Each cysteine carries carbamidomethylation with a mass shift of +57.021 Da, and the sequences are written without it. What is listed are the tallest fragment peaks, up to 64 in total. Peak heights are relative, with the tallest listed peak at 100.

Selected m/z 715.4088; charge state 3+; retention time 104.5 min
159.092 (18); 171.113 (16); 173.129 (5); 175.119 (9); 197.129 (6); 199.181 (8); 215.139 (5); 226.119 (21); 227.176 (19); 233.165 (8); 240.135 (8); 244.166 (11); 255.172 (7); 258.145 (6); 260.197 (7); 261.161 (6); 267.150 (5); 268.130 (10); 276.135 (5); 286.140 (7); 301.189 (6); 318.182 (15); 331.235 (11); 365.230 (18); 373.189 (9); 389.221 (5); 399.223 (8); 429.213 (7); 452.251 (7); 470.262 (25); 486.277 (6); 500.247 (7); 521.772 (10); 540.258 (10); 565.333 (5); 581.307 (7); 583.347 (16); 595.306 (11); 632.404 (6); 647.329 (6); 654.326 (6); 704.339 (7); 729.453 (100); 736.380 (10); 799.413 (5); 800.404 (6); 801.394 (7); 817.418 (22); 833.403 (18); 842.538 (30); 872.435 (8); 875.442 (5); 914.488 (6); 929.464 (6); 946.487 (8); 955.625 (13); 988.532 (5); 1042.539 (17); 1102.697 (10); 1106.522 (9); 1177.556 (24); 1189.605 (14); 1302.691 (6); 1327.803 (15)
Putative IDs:
1. LGFAGNKEPQFIIPSTIAIK | 99%
Formula: C101H162N24O27
Theoretical neutral mass: 2143.2041 Da
Precursor error: +0.2 ppm
Cleavages seen: 11 of 19
From protein: Actin-related protein 3 (A0A8R1WLE4)
Location: 19-38
Species: Bombyx mori
Marked peaks: b2 (171.113); internal-TI-H2O (197.129); internal-II-CO (199.181); internal-TI (215.139); internal-PQ (226.119); internal-II (227.176); internal-FI-CO (233.165); internal-KE-H2O (240.135); internal-KE (258.145); y2 (260.197); internal-FI (261.161); internal-PST-H2O (268.130); internal-QF (276.135); internal-PST (286.140); b3 (318.182); y3 (331.235); y7^2 (365.230); internal-PQF (373.189); b4 (389.221); internal-IPST (399.223); internal-GNKE (429.213); internal-PSTIA (470.262); b10^2 (521.772); internal-PSTIAI (583.347); b11^2 (595.306); y6 (632.404); y7 (729.453); b8-H2O (799.413); b8-NH3 (800.404); b8 (817.418); y8 (842.538); y9 (955.625); b10 (1042.539); y10 (1102.697); b11 (1189.605); b12 (1302.691); y12 (1327.803)

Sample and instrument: The sample derives from Bombyx mori. The enzyme used for digestion was trypsin. Setup: Orbitrap Exploris 480, HCD.